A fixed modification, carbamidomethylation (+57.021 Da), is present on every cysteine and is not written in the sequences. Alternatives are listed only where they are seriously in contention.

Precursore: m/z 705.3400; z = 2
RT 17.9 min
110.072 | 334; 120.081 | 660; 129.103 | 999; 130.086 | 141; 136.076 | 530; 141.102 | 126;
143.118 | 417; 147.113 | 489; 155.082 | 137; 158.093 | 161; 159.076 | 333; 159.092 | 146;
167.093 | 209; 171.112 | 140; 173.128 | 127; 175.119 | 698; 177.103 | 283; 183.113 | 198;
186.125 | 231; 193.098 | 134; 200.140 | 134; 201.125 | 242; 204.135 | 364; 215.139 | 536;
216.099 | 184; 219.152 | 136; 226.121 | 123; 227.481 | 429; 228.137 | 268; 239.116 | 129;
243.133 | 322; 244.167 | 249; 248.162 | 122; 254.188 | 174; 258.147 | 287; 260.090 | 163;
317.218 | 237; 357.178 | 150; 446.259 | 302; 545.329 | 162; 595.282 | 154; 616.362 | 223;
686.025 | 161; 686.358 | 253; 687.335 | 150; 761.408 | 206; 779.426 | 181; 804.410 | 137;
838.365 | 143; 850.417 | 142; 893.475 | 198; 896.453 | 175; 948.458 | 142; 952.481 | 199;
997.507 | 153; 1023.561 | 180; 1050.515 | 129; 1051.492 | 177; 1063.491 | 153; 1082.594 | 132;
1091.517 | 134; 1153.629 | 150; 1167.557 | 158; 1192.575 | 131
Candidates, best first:
* LENCNYAVELGK: 65%
* IENCNYAVELGK: 35%
Ion assignments (first sequence):
| m/z | ion |
|---|---|
| 129.103 | y1-H2O |
| 215.139 | a2 |
| 136.076 | imm(Y) |
| 147.113 | y1 |
| 204.135 | y2 |
| 243.133 | b2 |
| 446.259 | y4 |
| 317.218 | y3 |
| 186.125 | y2-H2O |
| 616.362 | y6 |
| 761.408 | y7-H2O |
| 893.475 | y8 |
| 779.426 | y7 |
| 545.329 | y5 |
| 1167.557 | y10 |
| 357.178 | b3 |
| 130.086 | y1-NH3 |

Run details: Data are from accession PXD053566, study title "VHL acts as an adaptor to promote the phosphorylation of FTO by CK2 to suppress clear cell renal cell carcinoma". The sample material stems from Homo sapiens. Protease used: trypsin. Run on Q Exactive HF, fragmented with HCD.